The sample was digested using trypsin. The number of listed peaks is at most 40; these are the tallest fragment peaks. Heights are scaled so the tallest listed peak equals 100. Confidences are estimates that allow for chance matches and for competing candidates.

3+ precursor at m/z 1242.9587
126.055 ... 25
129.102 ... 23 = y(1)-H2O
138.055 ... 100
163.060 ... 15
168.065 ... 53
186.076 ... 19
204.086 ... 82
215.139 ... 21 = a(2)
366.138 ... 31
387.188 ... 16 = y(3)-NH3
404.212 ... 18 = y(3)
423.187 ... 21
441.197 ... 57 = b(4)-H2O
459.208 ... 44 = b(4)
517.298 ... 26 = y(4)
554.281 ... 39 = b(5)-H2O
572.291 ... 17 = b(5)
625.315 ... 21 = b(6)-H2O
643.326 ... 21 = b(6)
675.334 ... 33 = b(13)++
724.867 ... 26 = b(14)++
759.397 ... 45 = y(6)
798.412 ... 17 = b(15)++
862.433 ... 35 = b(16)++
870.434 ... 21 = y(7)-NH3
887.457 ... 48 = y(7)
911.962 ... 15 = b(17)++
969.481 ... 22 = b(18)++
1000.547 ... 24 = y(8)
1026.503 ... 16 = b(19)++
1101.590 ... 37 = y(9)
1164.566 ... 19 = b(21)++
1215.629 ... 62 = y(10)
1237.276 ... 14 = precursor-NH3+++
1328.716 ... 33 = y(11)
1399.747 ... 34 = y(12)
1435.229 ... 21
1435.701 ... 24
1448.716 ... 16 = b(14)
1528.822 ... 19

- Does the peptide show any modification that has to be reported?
  None to report.

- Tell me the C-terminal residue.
  K, lysine.

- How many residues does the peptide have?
  It has 33 residues.

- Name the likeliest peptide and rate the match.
  ELDTIASKPAGEHVFQVDNFEALNTIQNQLQEK (99%)

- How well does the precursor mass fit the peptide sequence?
  Error +0.2 ppm vs. calculated m/z 1242.9585.

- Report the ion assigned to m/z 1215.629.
  Peak m/z 1215.629 -> y(10): the last 10 residues (NTIQNQLQEK), charge 1+.

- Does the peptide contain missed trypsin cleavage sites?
  Missed sites: 0.

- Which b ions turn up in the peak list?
  b4, b5, b6, b13, b14, b15, b16, b17, b18, b19 and b21.